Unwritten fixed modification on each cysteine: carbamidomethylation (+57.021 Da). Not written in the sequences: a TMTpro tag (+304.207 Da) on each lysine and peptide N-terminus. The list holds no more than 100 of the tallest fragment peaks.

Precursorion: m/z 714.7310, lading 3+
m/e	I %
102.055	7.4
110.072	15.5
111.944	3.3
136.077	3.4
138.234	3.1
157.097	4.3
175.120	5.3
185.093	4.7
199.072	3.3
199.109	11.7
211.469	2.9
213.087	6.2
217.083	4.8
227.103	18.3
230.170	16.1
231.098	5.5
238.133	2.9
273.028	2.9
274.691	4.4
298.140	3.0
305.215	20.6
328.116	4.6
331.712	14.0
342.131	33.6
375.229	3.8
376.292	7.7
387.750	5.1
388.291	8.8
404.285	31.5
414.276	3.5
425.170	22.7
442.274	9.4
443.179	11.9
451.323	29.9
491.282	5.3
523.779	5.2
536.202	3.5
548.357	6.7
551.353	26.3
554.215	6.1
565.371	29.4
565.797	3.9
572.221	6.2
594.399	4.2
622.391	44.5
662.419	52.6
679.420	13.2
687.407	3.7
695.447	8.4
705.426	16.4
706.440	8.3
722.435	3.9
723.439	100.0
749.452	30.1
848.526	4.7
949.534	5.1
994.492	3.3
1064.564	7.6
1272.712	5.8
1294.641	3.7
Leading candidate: VFATPEDTEVSPNK (prob. 90%)
Calculated monoisotopic mass: 2141.1501 Da
Mass error: +9.8 ppm
Bonds covered: 10 of 13
Source protein: Basal cell adhesion molecule (Bcam, Q9R069)
Organism: Mus musculus
Identified fragments: 102.055 -> E immonium; 157.097 -> int SP-CO; 185.093 -> int SP; 199.072 -> int DT-H2O; 199.109 -> int TP; 213.087 -> int TE-H2O; 217.083 -> int DT; 227.103 -> int PE; 231.098 -> int TE; 305.215 -> tag ion; 331.712 -> y3++; 342.131 -> int PED; 375.229 -> y4++; 376.292 -> a1; 404.285 -> b1; 443.179 -> int TPED; 451.323 -> y1; 551.353 -> b2; 572.221 -> int PEDTE; 594.399 -> a3; 622.391 -> b3; 662.419 -> y3; 695.447 -> a4; 705.426 -> b4-H2O; 723.439 -> b4; 749.452 -> y4; 848.526 -> y5; 949.534 -> b6; 1064.564 -> b7

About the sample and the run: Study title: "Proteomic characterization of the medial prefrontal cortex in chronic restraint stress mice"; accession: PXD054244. Sample from Mus musculus. Conditions of this sample: material: medial prefrontal cortex. Proteolysis was carried out with trypsin. Run on Orbitrap Fusion Lumos.